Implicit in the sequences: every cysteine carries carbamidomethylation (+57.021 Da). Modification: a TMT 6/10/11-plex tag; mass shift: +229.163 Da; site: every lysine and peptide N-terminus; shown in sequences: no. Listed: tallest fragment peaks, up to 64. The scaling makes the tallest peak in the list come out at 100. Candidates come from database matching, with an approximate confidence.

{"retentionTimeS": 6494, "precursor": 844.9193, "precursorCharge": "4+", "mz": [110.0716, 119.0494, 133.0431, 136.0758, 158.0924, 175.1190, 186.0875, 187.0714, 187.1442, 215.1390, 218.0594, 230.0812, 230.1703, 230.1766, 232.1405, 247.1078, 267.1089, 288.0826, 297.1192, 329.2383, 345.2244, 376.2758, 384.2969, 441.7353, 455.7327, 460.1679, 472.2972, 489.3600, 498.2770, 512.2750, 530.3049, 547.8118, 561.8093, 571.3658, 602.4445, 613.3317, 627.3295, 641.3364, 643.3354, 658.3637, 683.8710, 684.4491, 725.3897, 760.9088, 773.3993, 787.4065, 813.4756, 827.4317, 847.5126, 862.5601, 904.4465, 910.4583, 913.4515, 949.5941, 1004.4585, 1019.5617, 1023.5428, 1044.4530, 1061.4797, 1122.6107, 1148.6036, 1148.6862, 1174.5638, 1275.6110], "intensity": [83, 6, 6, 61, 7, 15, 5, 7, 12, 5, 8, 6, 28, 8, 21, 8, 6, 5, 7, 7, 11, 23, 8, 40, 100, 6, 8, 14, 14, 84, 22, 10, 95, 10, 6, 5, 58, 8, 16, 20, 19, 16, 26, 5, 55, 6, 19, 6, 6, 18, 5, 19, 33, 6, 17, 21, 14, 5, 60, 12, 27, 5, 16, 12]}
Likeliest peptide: VASGNDHLVMLTADGDLYTLGCGEQGQLGR
Est. probability: 0.99
Modified residues: only the fixed ones
Chemical formula: C139[13C]4H231N40[15N]O49S2
Error: +2.7 ppm
Matched intensity: 73%
Bond coverage: 18 of 29
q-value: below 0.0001
Protein: Regulator of chromosome condensation (RCC1, P18754)
Protein's organism: Homo sapiens
Order not shown by the fragments: A2-D6, T12-D14, G15-D16, L17-Y18, C22-G23, E24-Q25, G26-Q27
Annotation:
110.0716  immonium H
133.0431  immonium C(cam)
136.0758  immonium Y
158.0924  y(1)-NH3
175.1190  y(1)
186.0875  QG internal
187.0714  AD internal
187.1442  LT-CO internal
215.1390  LT internal
218.0594  GC internal
230.1703  intact tag
232.1405  y(2)
288.0826  DGD internal
329.2383  b(1)
345.2244  y(3)
455.7327  b(7)++
512.2750  b(8)++
530.3049  y(5)
561.8093  b(9)++
627.3295  b(10)++
683.8710  b(11)++
725.3897  b(12)-H2O++
760.9088  b(13)-H2O++
773.3993  b(6)
787.4065  y(7)
827.4317  b(14)++
904.4465  b(16)-H2O++
910.4583  b(7)
913.4515  b(16)++
1004.4585  y(9)
1023.5428  b(8)
1044.4530  y(10)-NH3
1061.4797  y(10)
1122.6107  b(9)
1174.5638  y(11)
1275.6110  y(12)

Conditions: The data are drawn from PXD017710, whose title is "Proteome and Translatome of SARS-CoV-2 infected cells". The biological material was derived from Homo sapiens. Sample details: run type: fraction series; material: cells; fraction: 4. Protease: trypsin. Measured on Q Exactive HF (HCD).